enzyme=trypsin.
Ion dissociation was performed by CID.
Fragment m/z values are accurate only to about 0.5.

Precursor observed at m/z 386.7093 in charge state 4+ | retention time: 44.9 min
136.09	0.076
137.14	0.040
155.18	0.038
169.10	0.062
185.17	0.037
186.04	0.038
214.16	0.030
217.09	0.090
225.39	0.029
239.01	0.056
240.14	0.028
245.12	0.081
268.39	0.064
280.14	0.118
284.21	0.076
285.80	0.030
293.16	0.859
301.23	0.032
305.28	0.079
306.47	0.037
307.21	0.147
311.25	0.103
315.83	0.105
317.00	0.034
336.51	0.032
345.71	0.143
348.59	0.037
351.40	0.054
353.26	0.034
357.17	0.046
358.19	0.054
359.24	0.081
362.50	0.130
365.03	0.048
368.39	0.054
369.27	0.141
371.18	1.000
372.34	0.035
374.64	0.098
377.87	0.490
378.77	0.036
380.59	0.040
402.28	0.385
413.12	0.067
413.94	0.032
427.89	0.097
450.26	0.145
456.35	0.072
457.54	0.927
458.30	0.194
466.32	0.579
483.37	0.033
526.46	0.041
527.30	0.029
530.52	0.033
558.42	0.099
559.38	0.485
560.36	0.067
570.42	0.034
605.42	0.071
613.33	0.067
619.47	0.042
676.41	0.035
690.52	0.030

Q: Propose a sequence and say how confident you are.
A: GR[Label:13C(6)15N(4)]EPYQIMPGHIK[Label:13C(6)15N(2)] - confident, 99%

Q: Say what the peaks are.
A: 155.18 [y1] | 559.38 [y5] | 280.14 [y5++] | 690.52 [y6] | 345.71 [y6++] | 402.28 [y7++] | 466.32 [y8++] | 311.25 [y8+++] | 353.26 [b3] | 450.26 [b4] | 613.33 [b5] | 307.21 [b5++] | 371.18 [b6++] | 427.89 [b7++] | 136.09 [immonium Y] | 560.36 [y5 isotope]